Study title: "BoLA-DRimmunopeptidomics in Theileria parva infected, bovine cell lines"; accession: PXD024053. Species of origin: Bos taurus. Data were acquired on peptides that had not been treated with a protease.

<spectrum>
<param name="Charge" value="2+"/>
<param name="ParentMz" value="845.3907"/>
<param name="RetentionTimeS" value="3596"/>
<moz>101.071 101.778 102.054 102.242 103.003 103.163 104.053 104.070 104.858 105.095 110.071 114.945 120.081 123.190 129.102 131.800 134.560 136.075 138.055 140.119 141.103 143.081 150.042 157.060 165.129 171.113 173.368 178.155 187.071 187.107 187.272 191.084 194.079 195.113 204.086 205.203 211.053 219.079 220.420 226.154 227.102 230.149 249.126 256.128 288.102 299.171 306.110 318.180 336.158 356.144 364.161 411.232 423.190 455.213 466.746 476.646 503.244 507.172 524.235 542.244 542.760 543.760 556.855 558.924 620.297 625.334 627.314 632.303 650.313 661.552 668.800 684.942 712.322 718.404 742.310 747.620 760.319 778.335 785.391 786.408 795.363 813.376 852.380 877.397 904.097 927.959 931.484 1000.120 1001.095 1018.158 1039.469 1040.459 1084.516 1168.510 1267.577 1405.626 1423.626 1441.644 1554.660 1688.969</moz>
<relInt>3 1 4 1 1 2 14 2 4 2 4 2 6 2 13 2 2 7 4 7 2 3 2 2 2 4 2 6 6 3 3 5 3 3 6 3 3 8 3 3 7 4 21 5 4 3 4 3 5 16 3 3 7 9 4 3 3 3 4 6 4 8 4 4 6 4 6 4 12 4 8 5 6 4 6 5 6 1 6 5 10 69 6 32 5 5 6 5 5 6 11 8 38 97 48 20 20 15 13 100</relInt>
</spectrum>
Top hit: GETKSFYPEEVSSMV
Probability: 99%
PTMs: none; Molecular formula: C74H112N16O27S; Monoisotopic mass: 1688.7604 Da; Error: +3.8 ppm; Explained intensity: 55%; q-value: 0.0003; From protein: Heat shock cognate 71 kDa protein (HSPA8, P19120); Residues: 109-123; Precursor neutral mass: 1688.767 Da; Residues whose order the peaks leave open: G1-E2, T3-S5, P8-E9, M14-V15
Peak labels:
y2: 249.126
y3: 336.158
y4: 423.190
y8: 877.397
y9: 1040.459
b2: 187.071
b5: 503.244
b6: 650.313
b7: 813.376
b9: 1039.469
b10: 1168.510
b11: 1267.577
b13: 1441.644
b6-H2O: 632.303
b7-H2O: 795.363
b12-H2O 2+: 668.800
b13-H2O: 1423.626
b13-H2O 2+: 712.322
b14-H2O: 1554.660
b14-NH3 2+: 778.335
internal-VS: 187.107
internal-SM-CO: 191.084
internal-SM: 219.079
internal-PE: 227.102
internal-TK: 230.149
internal-SSM-H2O: 288.102
internal-SSM: 306.110
internal-PEE: 356.144
internal-PEEV: 455.213
internal-PEEVS: 542.244
imm(E): 102.054
imm(M): 104.053
imm(F): 120.081
imm(Y): 136.075